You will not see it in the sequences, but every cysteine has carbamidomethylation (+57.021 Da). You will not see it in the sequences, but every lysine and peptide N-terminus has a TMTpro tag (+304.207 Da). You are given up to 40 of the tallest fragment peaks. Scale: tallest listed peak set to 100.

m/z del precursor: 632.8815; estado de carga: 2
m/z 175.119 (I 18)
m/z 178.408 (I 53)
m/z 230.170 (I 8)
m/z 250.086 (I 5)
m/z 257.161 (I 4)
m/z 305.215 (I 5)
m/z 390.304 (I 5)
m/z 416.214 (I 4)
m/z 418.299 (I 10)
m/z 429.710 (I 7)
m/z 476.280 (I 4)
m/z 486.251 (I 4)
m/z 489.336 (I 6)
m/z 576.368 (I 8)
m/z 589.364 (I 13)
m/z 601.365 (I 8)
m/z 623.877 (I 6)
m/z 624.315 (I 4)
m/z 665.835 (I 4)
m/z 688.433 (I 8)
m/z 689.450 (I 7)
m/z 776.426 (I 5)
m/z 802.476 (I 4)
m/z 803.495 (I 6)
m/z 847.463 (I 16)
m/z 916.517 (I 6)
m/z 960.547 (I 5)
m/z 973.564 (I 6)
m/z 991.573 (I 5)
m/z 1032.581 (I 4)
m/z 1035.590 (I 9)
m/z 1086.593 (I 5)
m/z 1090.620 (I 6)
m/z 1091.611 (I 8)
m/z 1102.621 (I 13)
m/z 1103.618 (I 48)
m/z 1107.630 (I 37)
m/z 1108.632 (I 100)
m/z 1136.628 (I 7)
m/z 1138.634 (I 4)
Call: LASINSTVR
Confidence: firm
Elemental formula: C48[13C]7H98N14[15N]2O17
Monoisotopic mass: 1263.7471 Da
Precursor error: +1.0 ppm
Matched intensity: 23%
Bonds covered: 7 of 8
Taxon: Homo sapiens
Specificity: one end was not made by the enzyme
Fragment matches: 175.119 y1 +R | 776.426 y7 | 847.463 y8 +A | 418.299 b1 +L | 489.336 b2 +A | 576.368 b3 +S | 689.450 b4 +I | 803.495 b5 +N | 991.573 b7 +ST | 257.161 y2-NH3 | 973.564 b7-H2O | 390.304 a1 | 623.877 prec-H2O^2 | 416.214 internal-INST | 305.215 tag ion

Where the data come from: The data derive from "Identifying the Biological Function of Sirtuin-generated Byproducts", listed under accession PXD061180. organism=Homo sapiens. The sample: strain: HCT116; material: cell lysate; extract: soluble fraction after 48-58 °C heat gradient; multiplexed treatments: water control, O-acetyl-ADP-ribose, ADP-ribose, nicotinamide, NAD, AMP (1 mM each). Digested with trypsin. The instrument in this experiment was Orbitrap Fusion Lumos; ions were fragmented by HCD.